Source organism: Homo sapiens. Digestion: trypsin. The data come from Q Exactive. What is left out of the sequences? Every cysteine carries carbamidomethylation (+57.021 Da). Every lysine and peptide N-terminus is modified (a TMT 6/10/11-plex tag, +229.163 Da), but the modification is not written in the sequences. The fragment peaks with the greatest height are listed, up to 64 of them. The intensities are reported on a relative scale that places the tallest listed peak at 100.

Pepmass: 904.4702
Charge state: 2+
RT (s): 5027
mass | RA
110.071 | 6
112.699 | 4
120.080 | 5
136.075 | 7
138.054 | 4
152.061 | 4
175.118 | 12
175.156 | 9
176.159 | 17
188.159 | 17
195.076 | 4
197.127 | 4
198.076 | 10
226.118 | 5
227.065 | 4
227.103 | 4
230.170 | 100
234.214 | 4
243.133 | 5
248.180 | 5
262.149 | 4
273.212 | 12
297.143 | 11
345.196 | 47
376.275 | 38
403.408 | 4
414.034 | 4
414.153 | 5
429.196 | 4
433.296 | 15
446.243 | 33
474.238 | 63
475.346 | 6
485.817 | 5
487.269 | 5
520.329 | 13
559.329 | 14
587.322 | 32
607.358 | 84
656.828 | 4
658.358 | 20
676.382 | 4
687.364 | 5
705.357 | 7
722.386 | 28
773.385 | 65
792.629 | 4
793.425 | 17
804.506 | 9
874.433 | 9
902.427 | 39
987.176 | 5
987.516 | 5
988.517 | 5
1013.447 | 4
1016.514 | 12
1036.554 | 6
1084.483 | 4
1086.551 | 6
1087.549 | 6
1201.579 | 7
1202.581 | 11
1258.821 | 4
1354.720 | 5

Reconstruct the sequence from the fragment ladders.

Precursor neutral mass is 1806.926 Da (m/z 904.4702, charge state 2+).

y ions read from the C-terminal end; the starting point is water plus a proton (19.018):
y1 376.275: +357.257 = K(+229.16)
y2 433.296: +57.021 = G
y3 520.329: +87.033 = S
y4 607.358: +87.029 = S
y5 722.386: +115.028 = perhaps D
y6 793.425: +71.039 = A
Step from the final y ion to the whole peptide (MH+): 1014.51 = an unread stretch

b ladder from the N-terminus, baseline proton = 1.007:
b1 345.196: +344.189 = D with the terminal +229.16
b2 474.238: +129.042 = E
b3 587.322: +113.084 = L/I
b4 658.358: +71.036 = A
b5 773.385: +115.027 = D
b6 902.427: +129.042 = E
b8 1086.551: +184.124 = a gap that may be A + L/I (this step gives no order)
b9 1201.579: +115.028 = perhaps D

Across the two ladders, b 902.427 to the complement of y 793.425: 113.09 = L/I

Partial sequence: DELADELA[115.028]SSGK. L = Leu or Ile.

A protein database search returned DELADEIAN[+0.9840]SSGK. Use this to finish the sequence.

N[+0.9840] weighs 115.027, for the gap of 115.028.
Calculated mass 1806.925 Da; observed 1806.926 Da.

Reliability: firm, 99%
Assigned peaks: 230.170 [intact tag]; 243.133 [internal EL]; 345.196 [b1]; 376.275 [y1]; 429.196 [internal ELAD]; 433.296 [y2]; 446.243 [a2]; 474.238 [b2]; 520.329 [y3]; 559.329 [a3]; 587.322 [b3]; 607.358 [y4]; 658.358 [b4]; 705.357 [y5-NH3]; 722.386 [y5]; 773.385 [b5]; 793.425 [y6]; 874.433 [a6]; 902.427 [b6]; 1086.551 [b8]; 1087.549 [b8 iso1]; 1201.579 [b9]; 1202.581 [b9 iso1]